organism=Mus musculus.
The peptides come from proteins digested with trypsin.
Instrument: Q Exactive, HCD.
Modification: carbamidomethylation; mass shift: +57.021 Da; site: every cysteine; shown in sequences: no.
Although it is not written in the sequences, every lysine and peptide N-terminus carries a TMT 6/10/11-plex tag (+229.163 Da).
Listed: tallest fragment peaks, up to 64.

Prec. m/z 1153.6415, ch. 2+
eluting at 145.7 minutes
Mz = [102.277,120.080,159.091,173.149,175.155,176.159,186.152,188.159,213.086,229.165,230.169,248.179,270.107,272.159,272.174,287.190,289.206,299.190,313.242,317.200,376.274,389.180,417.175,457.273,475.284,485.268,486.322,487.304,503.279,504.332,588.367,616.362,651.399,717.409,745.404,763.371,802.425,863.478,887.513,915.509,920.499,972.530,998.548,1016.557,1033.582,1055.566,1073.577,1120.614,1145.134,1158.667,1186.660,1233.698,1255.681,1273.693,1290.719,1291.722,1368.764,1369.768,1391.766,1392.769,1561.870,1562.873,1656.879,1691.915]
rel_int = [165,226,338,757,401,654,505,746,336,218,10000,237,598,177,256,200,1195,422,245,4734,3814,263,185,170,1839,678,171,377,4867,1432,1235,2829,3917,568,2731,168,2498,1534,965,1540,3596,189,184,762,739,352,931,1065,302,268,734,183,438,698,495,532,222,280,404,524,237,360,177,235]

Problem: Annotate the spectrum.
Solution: y1 +K (376.27), y2 +Q (504.33), y3 +F (651.40), y5 +PD (863.48), y6 +G (920.50), y7 +I (1033.58), y8 +S (1120.61), y9 +L (1233.70), y10 +G (1290.72), y11 +T (1391.77), y13 +GL (1561.87), b1 +S (317.20), b2 +W (503.28), b3 +I (616.36), b4 +E (745.40), b5 +G (802.43), b6 +L (915.51), b7 +T (1016.56), b8 +G (1073.58), b9 +L (1186.66), b10 +S (1273.69), y2-H2O (486.32), y2-NH3 (487.30), b2-H2O (485.27), b7-H2O (998.55), b8-H2O (1055.57), b10-H2O (1255.68), b11-H2O (1368.76), a1 (289.21), a2 (475.28), a3 (588.37), a4 (717.41), a6 (887.51), a9 (1158.67), precursor-NH3(2+) (1145.13), PD internal (213.09), GPD internal (270.11), GLT internal (272.16), GPDF internal (417.18), imm F (120.08), imm W (159.09), intact tag (230.17), y10 13C (1291.72), b11-H2O 13C (1369.77), y11 13C (1392.77), y13 13C (1562.87)

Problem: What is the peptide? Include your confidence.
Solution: SWIEGLTGLSIGPDFQK
Probability correct: 99%
Competing matches: n/a